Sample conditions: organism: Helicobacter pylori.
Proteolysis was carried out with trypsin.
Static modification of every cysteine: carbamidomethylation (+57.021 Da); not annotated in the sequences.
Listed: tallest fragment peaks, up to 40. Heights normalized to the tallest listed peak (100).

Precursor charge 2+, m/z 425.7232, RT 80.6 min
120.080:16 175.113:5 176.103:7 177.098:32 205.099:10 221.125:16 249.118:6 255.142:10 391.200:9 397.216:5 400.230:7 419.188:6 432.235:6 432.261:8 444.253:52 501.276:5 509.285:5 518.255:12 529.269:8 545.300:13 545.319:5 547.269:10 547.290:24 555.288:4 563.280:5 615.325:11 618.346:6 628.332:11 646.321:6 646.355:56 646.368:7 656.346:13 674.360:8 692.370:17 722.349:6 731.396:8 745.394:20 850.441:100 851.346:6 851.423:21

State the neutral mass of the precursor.
It comes to 849.432 Da, via (m/z − 1.00728) × 2.

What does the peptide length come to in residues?
7 residues long.

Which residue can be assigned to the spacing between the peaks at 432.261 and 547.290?
That is a gap of 115.029, so it matches aspartate (D) (residue mass 115.027).

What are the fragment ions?
120.08 immonium F, 205.10 b2, 391.20 a4, 397.22 y6^2, 419.19 b4, 432.26 y3, 529.27 y4-H2O, 547.29 y4, 628.33 y5-H2O, 646.36 y5, 850.44 parent

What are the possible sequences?
GFVDREK
Probability correct: 0.95

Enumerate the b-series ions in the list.
b2 and b4.

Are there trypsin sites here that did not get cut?
Total missed: 1 (after R5).